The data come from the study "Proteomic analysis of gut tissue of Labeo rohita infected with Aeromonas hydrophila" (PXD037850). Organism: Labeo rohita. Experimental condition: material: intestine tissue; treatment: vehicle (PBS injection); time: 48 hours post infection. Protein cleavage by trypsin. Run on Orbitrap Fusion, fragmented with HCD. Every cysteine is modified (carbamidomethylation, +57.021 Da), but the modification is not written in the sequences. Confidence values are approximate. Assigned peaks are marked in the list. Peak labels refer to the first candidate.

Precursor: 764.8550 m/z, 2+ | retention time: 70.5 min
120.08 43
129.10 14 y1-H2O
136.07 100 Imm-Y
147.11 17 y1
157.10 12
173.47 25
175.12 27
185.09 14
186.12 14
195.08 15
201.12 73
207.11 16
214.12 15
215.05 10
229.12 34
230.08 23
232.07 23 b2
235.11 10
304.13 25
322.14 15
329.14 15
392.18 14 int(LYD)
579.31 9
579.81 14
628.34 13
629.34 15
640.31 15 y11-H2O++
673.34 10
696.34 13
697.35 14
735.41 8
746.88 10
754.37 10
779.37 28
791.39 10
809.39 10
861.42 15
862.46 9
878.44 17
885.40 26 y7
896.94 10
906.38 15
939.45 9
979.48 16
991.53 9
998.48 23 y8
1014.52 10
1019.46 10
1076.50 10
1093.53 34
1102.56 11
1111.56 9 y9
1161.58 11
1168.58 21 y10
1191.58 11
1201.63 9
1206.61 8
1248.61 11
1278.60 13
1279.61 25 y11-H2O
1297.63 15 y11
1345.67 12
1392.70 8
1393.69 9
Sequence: ACEGLLYDESLMK 99%
PTMs: only the fixed ones; Chemical formula: C65H105N15O23S2; Calculated monoisotopic mass: 1527.6949 Da; Precursor mass error: +0.3 ppm; Cleavages seen: 6 of 12; Measured neutral mass: 1527.695 Da